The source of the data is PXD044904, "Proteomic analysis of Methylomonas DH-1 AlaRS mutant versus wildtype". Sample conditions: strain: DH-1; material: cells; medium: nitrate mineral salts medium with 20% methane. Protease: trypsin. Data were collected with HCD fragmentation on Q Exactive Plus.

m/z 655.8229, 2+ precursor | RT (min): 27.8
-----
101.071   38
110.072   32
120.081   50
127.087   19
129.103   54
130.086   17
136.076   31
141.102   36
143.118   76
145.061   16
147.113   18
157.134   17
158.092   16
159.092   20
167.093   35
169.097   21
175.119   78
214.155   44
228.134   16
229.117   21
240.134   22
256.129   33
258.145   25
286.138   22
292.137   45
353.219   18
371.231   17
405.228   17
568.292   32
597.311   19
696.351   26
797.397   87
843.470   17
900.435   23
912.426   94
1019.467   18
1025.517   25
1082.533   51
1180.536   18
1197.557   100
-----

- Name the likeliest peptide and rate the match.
  IN[+0.9840]GLDTQYMVR (99%)

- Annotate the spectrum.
  101.071 imm. Q; 136.076 imm. Y; 158.092 y1-17; 175.119 y1; 229.117 b2; 258.145 a3; 286.138 b3; 405.228 y3; 568.292 y4; 696.351 y5; 797.397 y6; 912.426 y7; 1025.517 y8; 1082.533 y9; 1180.536 y10-17; 1197.557 y10

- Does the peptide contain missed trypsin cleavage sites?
  It has none.

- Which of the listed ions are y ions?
  y1, y3, y4, y5, y6, y7, y8, y9 and y10.

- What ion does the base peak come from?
  You are looking at y10 at m/z 1197.557, which corresponds to the last 10 residues (NGLDTQYMVR), charge 1+.

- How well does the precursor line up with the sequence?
  Calculated m/z: 655.8241; error: -1.8 ppm.